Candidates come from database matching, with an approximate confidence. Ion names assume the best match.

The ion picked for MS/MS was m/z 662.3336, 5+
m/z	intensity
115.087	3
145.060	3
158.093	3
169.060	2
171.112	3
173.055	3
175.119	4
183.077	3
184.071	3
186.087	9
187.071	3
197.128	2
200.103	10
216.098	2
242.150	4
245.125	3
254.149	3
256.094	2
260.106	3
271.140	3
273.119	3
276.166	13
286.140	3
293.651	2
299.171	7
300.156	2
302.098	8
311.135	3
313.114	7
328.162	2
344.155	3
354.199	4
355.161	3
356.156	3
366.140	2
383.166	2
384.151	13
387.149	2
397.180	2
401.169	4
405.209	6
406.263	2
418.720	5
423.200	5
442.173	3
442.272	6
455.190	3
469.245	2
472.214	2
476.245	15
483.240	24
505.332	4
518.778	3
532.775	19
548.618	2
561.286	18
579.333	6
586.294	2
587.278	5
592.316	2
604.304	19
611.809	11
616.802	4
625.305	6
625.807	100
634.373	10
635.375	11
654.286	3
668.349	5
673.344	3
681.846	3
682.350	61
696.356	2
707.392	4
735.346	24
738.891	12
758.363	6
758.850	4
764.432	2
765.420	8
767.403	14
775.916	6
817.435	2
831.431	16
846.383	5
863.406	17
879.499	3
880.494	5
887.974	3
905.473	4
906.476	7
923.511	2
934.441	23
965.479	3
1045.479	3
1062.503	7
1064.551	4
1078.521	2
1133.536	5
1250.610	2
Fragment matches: b8^2+ (625.807), b9^2+ (682.350), b5^2+ (483.240), y6 (735.346), y8 (934.441), b6^2+ (532.775), y5 (604.304), b7^2+ (561.286), y7 (863.406), b12^2+ (831.431), y4 (476.245), b11^2+ (767.403), y2 (276.166), b10^2+ (738.891), int. AQ (200.103), int. GQ (186.087), y9 (1062.503), int. LGQ (299.171), b1 (442.272), y3 (405.209), b2 (579.333), b4^2+ (418.720), y7-H2O^2+ (423.200), y10 (1133.536), y7-NH3 (846.383), y5-NH3 (587.278), y15-NH3^2+ (758.850), b3^2+ (354.199), b3 (707.392), int. QI (242.150), b6 (1064.551), b8-H2O^2+ (616.802), y1 (175.119), b5 (965.479), int. QM (260.106), int. GE (187.071), b9-H2O^2+ (673.344), int. QGS (273.119), y1-NH3 (158.093), int. EVG (286.140), b13^2+ (887.974), int. AAQ (271.140), int. GS (145.060), y9-NH3 (1045.479), int. LG (171.112), int. GEL (300.156), y5-H2O^2+ (293.651), int. SGA (216.098), y5-H2O (586.294), b13^3+ (592.316), int. GE-H2O (169.060), int. QEE (387.149), b8 (1250.610), int. QAQ (328.162)
Suggested sequence: (+304.21)-HHQEEVGELLGQIQGSGAAQAQMQAETR (confident)
PTMs: a TMTpro tag on the N-terminus; Formula: C131[13C]7H224N42[15N]2O48S; Theoretical neutral mass: 3306.6336 Da; Error: -0.6 ppm; Explained intensity: 73%; Cleavages seen: 23 of 27; Source protein: Neurofilament heavy polypeptide (NEFH, P12036); Taxon: Homo sapiens; Stretches of unproven order: Q14-A18

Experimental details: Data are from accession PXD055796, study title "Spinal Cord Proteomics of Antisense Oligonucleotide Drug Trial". Taxonomy: Homo sapiens. Conditions of this sample: run type: fraction series; material: spinal cord tissue; extract: high-pH reversed-phase peptide fraction; fraction: 60. The peptides result from digestion with trypsin. MS2 spectra: HCD, acquired on Orbitrap Astral.